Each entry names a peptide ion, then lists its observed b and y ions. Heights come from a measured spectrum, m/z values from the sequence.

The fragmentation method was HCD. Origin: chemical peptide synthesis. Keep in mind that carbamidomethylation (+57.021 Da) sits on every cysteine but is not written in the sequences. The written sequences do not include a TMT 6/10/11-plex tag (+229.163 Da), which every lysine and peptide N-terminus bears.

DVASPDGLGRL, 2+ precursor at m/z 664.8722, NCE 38
132.10 : 1.00 = y1
288.20 : 2.00 = y2
345.20 : 42.99 = b1
444.27 : 21.00 = b2
458.31 : 1.00 = y4
515.33 : 100.00 = y5
599.32 : 14.00 = b10(2+)
602.33 : 35.01 = b4
630.36 : 1.00 = y6
727.41 : 8.00 = y7
814.41 : 43.99 = b6
871.44 : 15.00 = b7
885.48 : 9.00 = y9
984.55 : 16.00 = y10
1041.54 : 2.00 = b9

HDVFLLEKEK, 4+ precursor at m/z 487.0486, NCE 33
184.12 : 3.00 = b1(2+)
241.63 : 17.00 = b2(2+)
291.17 : 18.99 = b3(2+)
364.70 : 11.00 = b4(2+)
367.23 : 6.00 = b1
376.28 : 6.00 = y1
421.24 : 3.00 = b5(2+)
431.79 : 25.00 = y3(2+)
482.26 : 35.01 = b2
496.31 : 60.01 = y4(2+)
505.32 : 7.00 = y2
552.86 : 100.00 = y5(2+)
581.32 : 37.01 = b3
609.40 : 52.00 = y6(2+)
682.93 : 27.00 = y7(2+)
728.39 : 24.00 = b4
841.48 : 6.00 = b5

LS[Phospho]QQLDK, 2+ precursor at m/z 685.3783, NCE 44
343.25 : 38.99 = b1
376.28 : 100.00 = y1
491.30 : 25.00 = y2
604.39 : 18.99 = y3
732.45 : 8.00 = y4
860.50 : 6.00 = y5

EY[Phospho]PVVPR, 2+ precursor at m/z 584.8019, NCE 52
175.12 : 89.01 = y1
272.17 : 97.02 = y2
359.21 : 100.00 = b1
371.24 : 16.00 = y3
470.31 : 3.00 = y4
567.36 : 10.00 = y5
602.24 : 66.99 = b2
699.30 : 14.00 = b3
798.36 : 6.00 = b4
810.39 : 2.00 = y6

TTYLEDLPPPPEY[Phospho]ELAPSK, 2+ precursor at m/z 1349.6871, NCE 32
331.22 : 6.00 = b1
376.28 : 12.00 = y1
432.27 : 7.00 = b2
463.31 : 2.00 = y2
560.36 : 66.99 = y3
595.33 : 14.00 = b3
631.40 : 16.00 = y4
708.41 : 13.00 = b4
720.35 : 6.00 = y10(2+)
744.48 : 7.00 = y5
768.88 : 5.00 = y11(2+)
817.41 : 18.01 = y12(2+)
837.46 : 13.00 = b5
873.52 : 3.00 = y6
952.48 : 100.00 = b6
1065.57 : 91.99 = b7
1116.55 : 4.00 = y7
1162.62 : 21.00 = b8
1259.67 : 3.00 = b9
1342.65 : 6.00 = y9
1439.70 : 17.00 = y10
1536.75 : 18.01 = y11
1633.81 : 34.01 = y12
1746.89 : 2.00 = y13

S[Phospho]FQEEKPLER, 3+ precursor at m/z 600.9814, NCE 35
175.12 : 100.00 = y1
304.16 : 5.00 = y2
397.17 : 15.00 = b1
436.28 : 46.00 = y5(2+)
500.80 : 25.00 = y6(2+)
514.30 : 38.99 = y4
565.32 : 17.00 = y7(2+)
629.35 : 18.99 = y8(2+)
644.32 : 37.99 = b6(2+)
672.30 : 5.00 = b3
702.89 : 30.00 = y9(2+)
813.91 : 14.00 = b9(2+)
930.38 : 4.00 = b5